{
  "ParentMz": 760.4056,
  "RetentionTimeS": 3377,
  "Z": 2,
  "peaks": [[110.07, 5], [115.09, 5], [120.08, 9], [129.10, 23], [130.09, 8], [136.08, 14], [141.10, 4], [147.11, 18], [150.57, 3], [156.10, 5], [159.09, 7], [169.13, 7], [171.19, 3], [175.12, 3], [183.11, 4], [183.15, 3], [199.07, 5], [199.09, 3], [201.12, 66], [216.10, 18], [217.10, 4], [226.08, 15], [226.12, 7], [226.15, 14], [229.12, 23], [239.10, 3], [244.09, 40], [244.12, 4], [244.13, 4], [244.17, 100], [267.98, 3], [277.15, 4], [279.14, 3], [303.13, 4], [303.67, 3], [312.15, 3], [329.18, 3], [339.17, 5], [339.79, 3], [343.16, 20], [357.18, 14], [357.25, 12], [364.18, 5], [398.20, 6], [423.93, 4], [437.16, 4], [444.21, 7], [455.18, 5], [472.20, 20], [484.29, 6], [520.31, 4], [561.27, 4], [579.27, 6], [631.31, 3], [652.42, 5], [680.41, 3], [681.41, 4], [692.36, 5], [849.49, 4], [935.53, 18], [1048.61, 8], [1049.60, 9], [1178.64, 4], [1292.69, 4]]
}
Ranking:
1. DINELSQSIYIPK, high, 99%
Elemental formula: C68H110N16O23
Monoisotopic mass: 1518.7930 Da
Precursor mass error: +2.4 ppm
Protein match: H(+)-transporting two-sector ATPase (LOC103507511, A0A1S3CY29)
Protein positions: 107-119
Stretches of unproven order: D1-I2, S6-I9
Fragment matches:
129.10 y1-H2O+
130.09 y1-NH3+
136.08 immonium Y
147.11 y1+
201.12 a2+
216.10 internal SQ
226.08 internal NE-H2O
226.15 y2-H2O+
229.12 b2+
244.09 internal NE
244.17 y2+
277.15 internal IY
303.13 internal SQS
329.18 internal LSQ
339.17 internal INE-H2O
343.16 b3+
357.18 internal INE
357.25 y3+
364.18 internal SIY
444.21 a4+
455.18 b4-NH3+
472.20 b4+
520.31 y4+
935.53 y8+
1048.61 y9+

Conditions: The origin of the sample is Diaphorina citri. The protease used was trypsin. For these measurements the instrument was Q Exactive.